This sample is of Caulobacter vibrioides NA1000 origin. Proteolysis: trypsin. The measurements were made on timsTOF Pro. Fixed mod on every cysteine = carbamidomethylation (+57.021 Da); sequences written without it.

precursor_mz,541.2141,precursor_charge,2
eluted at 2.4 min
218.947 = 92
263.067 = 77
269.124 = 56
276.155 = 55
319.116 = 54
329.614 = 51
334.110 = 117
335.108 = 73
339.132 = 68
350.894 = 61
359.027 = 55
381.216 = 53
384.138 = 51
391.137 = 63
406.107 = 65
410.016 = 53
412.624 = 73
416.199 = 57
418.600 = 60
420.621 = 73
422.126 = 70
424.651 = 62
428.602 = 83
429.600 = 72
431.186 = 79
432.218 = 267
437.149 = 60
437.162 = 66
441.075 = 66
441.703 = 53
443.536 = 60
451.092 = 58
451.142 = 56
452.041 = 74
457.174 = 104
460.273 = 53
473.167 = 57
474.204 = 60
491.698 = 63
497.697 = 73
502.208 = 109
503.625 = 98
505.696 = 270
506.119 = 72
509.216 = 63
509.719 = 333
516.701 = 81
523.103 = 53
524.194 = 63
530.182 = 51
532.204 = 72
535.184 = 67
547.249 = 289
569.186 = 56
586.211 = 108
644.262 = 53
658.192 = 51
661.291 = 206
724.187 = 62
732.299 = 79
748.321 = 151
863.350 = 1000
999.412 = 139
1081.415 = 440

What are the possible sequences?
1) AM[Oxidation]DSNDQER 99%

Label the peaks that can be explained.
y3 (432.22); y4 (547.25); y5 (661.29); y6 (748.32); y7 (863.35); y8^2+ (505.70); b3 (334.11); b5 (535.18); y5-17 (644.26); b6-64 (586.21); prec-64^2+ (509.22); prec-18^2+ (532.20)

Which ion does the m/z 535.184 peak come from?
For m/z 535.184, the assignment is b5: the first 5 residues (AMDSN), charge 1+.

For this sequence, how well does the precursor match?
The theoretical value, m/z 541.2144, yields a relative error of -0.5 ppm.

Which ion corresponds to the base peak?
m/z: 863.350 | Ion: y7 | Description: the last 7 residues (DSNDQER), charge 1+